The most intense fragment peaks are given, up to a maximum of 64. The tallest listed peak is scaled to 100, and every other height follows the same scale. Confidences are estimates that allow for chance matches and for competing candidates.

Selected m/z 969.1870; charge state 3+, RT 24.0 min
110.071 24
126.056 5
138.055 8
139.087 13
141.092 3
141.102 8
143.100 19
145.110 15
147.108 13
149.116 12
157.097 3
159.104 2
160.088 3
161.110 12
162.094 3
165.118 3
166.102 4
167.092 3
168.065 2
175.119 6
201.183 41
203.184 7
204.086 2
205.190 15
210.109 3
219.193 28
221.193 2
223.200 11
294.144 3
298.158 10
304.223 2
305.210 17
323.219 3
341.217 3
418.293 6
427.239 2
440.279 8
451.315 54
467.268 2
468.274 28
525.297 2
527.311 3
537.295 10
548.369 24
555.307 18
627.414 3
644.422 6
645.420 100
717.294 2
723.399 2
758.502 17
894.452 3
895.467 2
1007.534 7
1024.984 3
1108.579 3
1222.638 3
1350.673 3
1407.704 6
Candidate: (+304.21)-YSPAGNITNQGHFENNVLPPK(+304.21) (0.99)
Modified residues: an iTRAQ 8-plex tag on the N-terminus and an iTRAQ 8-plex tag on K21 | Formula: C116[13C]14H201N35[15N]2O38 | Calculated mass: 2904.5344 Da | Bonds covered: 14 of 20 | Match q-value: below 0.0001
Peak annotations: 451.315 y1, 548.369 y2, 645.420 y3, 323.219 y3++, 758.502 y4, 468.274 b1, 555.307 b2, 723.399 b4, 894.452 b6, 1007.534 b7, 1108.579 b8, 1222.638 b9, 1350.673 b10, 1407.704 b11, 1024.984 b16++, 627.414 y3-H2O, 537.295 b2-H2O, 440.279 a1, 527.311 a2, 110.071 immonium H, 305.210 whole tag

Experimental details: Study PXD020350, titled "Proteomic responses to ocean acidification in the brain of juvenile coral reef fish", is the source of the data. The sample under study is from Acanthochromis polyacanthus. The sample: material: whole brain; time: juvenile, 5 weeks old; extract: protein, tryptic peptides, SCX fractionated; mixed channels: control and elevated CO2 (short-term, long-term, inter-generational) for sensitive and tolerant parental phenotypes. Digestion of the proteins employed trypsin. MS/MS acquired on Q Exactive HF.